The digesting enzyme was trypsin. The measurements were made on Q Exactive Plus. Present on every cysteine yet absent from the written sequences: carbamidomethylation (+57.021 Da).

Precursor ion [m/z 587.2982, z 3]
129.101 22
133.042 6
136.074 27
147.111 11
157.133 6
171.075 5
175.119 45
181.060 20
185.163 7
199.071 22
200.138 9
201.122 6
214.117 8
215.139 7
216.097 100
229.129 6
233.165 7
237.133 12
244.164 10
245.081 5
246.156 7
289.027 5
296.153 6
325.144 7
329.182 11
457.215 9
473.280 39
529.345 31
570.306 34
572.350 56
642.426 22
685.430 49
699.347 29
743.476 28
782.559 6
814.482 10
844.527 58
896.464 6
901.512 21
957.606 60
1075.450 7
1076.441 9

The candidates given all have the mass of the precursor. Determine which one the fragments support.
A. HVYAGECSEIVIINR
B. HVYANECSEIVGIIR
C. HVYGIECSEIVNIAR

Answer C: HVYGIECSEIVNIAR. Count of matched b and y ions: 2 for A, 2 for B and 12 for C.

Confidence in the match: 99%
Annotated peaks: {"y5": 572.350, "y6": 685.430, "y1": 175.119, "y4": 473.280, "b5": 570.306, "b6": 699.347, "imm. Y": 136.074, "y8": 901.512, "b2": 237.133, "y7": 814.482, "b4": 457.215, "int(VN)": 214.117, "y2": 246.156, "b9": 1075.450, "imm. C(cam)": 133.042, "y2-NH3": 229.129}